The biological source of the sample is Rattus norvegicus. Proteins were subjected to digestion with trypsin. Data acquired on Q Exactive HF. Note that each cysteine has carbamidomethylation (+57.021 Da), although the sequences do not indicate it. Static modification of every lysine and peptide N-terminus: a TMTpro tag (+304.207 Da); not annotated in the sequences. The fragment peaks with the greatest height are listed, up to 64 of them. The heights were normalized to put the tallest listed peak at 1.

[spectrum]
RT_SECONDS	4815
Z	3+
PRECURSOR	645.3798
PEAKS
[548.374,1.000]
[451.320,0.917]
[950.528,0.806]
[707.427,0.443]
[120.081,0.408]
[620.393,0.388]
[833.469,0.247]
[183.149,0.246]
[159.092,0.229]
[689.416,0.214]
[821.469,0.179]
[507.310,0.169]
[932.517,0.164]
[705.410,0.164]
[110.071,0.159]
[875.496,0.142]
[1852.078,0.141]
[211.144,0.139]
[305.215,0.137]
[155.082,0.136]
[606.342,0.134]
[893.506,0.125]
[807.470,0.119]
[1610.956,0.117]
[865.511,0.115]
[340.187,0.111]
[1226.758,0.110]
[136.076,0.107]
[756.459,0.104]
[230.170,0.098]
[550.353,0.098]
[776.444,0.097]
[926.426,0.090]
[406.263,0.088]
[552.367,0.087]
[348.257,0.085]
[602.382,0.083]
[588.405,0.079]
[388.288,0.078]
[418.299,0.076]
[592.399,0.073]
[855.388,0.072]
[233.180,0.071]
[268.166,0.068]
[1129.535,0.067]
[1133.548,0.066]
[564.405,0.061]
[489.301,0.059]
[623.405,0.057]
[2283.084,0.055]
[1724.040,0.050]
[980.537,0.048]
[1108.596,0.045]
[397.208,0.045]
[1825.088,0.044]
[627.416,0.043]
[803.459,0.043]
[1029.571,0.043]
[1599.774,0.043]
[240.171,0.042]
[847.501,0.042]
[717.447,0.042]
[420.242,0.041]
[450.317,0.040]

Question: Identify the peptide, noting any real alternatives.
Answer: TTISWGPLEPPK (prob. 99%)

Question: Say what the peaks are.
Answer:
int(GP) 155.082
imm(W) 159.092
int(PL-CO) 183.149
int(PL) 211.144
int(GPL) 268.166
intact tag 305.215
int(PLE) 340.187
int(GPLE) 397.208
b1 406.263
y1 451.320
b2-H2O 489.301
b2 507.310
y2 548.374
a3 592.399
b3-H2O 602.382
b3 620.393
y3-H2O 627.416
b4-H2O 689.416
y10-H2O^2 705.410
b4 707.427
y4-H2O 756.459
a5 865.511
b5-H2O 875.496
b5 893.506
b6-H2O 932.517
b6 950.528
b7-H2O 1029.571

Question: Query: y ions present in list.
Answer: y1 and y2.

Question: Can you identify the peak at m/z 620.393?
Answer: The annotation at m/z 620.393 is b3, which stands for the first 3 residues (TTI), charge 1+.

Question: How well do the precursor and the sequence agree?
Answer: Calculated m/z: 645.3796; error: +0.3 ppm.

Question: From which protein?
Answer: Rho guanine nucleotide exchange factor 7 (Arhgef7, O55043), residues 456 to 467.